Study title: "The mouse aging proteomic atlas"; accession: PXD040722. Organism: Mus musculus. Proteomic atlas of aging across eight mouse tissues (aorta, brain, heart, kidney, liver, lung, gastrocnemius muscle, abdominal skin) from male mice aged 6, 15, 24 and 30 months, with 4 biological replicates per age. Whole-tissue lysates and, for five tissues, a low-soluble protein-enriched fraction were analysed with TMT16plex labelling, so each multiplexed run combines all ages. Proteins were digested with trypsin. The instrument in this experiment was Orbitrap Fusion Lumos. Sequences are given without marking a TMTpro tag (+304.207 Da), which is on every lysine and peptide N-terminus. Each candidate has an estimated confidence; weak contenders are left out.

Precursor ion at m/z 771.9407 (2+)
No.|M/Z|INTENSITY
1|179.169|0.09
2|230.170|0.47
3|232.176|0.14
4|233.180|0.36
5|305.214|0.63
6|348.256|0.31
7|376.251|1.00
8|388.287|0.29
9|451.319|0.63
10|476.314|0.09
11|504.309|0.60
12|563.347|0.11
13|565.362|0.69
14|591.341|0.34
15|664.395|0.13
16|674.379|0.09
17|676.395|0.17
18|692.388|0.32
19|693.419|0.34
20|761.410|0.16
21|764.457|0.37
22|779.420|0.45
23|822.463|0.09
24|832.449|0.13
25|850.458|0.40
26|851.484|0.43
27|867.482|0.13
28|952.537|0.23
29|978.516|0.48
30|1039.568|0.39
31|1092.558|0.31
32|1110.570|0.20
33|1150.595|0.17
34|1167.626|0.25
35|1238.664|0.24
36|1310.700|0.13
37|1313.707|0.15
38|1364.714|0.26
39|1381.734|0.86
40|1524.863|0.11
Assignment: AQSTSAQNK [0.99]
PTMs: only the fixed ones; Chemical formula: C52[13C]14H113N15[15N]4O22; Calculated mass: 1541.8659 Da; Bonds covered: 8 of 8
Annotated peaks: y1 (451.319) | y2 (565.362) | y3 (693.419) | y4 (764.457) | y5 (851.484) | y6 (952.537) | y7 (1039.568) | y8 (1167.626) | b1 (376.251) | b2 (504.309) | b3 (591.341) | b4 (692.388) | b5 (779.420) | b6 (850.458) | b7 (978.516) | b8 (1092.558) | y3-NH3 (676.395) | y8-NH3 (1150.595) | b4-H2O (674.379) | b5-H2O (761.410) | b6-H2O (832.449) | a1 (348.256) | a2 (476.314) | a3 (563.347) | a4 (664.395) | a6 (822.463) | intact tag (305.214)